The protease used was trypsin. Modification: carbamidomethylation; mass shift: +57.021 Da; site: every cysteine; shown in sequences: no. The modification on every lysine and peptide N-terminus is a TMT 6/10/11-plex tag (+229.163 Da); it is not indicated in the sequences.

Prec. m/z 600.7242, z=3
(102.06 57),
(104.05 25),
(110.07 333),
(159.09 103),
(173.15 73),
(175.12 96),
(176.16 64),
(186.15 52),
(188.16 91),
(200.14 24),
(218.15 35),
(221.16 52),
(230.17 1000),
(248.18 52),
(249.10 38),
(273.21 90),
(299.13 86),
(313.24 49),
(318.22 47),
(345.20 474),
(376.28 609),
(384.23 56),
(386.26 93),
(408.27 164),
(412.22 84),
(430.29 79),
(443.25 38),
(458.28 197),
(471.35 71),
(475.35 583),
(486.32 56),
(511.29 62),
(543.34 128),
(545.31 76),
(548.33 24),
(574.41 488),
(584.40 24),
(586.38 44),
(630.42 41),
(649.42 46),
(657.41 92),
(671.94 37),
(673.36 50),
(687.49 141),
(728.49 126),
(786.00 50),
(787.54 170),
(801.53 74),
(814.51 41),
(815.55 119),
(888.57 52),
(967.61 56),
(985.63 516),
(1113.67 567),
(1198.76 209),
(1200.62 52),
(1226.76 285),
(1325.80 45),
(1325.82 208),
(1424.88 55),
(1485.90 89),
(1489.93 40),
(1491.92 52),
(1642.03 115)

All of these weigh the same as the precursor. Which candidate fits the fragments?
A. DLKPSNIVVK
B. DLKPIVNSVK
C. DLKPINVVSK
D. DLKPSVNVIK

DLKPSNIVVK, option A. Matching b and y ions: 17 for A, 12 for B, 10 for C and 11 for D.

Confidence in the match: 0.99
Assignments:
mz,ion
230.17,whole tag
376.28,y1
475.35,y2
1113.67,b6
985.63,y7
574.41,y3
345.20,b1
1226.76,b7
1198.76,a7
1325.82,b8
458.28,b2
787.54,a3
408.27,b3^2
687.49,y4
728.49,y9^2
815.55,b3
299.13,PSN internal
412.22,PSNI internal
430.29,a2
801.53,y5
471.35,LK internal
511.29,PSNIV internal
967.61,y7-18
1424.88,b9
888.57,y6
671.94,y8^2
548.33,b6-18^2